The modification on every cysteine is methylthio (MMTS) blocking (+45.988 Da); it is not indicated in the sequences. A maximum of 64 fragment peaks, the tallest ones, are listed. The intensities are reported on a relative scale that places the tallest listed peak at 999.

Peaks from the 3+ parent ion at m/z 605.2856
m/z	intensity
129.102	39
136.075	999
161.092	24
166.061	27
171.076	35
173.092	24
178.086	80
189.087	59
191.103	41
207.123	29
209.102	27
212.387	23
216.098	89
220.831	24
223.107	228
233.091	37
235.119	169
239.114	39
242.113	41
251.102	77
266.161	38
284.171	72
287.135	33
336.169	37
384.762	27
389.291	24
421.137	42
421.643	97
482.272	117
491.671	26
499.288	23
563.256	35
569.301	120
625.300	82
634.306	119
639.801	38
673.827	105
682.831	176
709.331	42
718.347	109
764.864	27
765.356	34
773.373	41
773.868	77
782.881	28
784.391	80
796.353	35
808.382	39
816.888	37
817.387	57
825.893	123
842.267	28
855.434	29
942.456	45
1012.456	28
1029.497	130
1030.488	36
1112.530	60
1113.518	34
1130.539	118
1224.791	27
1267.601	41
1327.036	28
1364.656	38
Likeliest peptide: YSQAPHTSSASQSPTHK (confidence 0.99)
Mods: none
Chemical formula: C76H116N24O28
Mass error: -2.3 ppm
Share of listed intensity explained: 80%
Bond coverage: 13 of 16
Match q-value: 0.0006
Source protein: Protein kinase domain-containing protein (AXG93_3310s1170, A0A176W0X2)
Residues: 642-658
Precursor neutral mass: 1812.835 Da
Labelled peaks: 136.075 imm. Y, 223.107 a2, 682.831 y13^2, 235.119 internal-PH, 1029.497 y10, 825.893 y16^2, 569.301 y5, 634.306 y12^2, 1130.539 y11, 482.272 y4, 718.347 y14^2, 673.827 y13-H2O^2, 216.098 internal-SQ, 625.300 y12-H2O^2, 784.391 y7, 773.868 y15-NH3^2, 251.102 b2, 284.171 y2, 1112.530 y11-H2O, 189.087 internal-TS, 817.387 y16-NH3^2, 942.456 y9, 773.373 y15-H2O^2, 1267.601 y12, 239.114 internal-HT, 129.102 y1-H2O, 1364.656 y13, 266.161 y2-H2O, 233.091 b2-H2O, 816.888 y16-H2O^2, 336.169 internal-PHT, 171.076 internal-TS-H2O, 1113.518 y11-NH3, 287.135 internal-SQA, 855.434 y8, 207.123 internal-PH-CO, 1012.456 b10-H2O, 161.092 internal-TS-CO

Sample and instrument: The sample was obtained from Marchantia polymorpha. The protease here was trypsin. Recorded with HCD fragmentation (instrument: Orbitrap Exploris 480).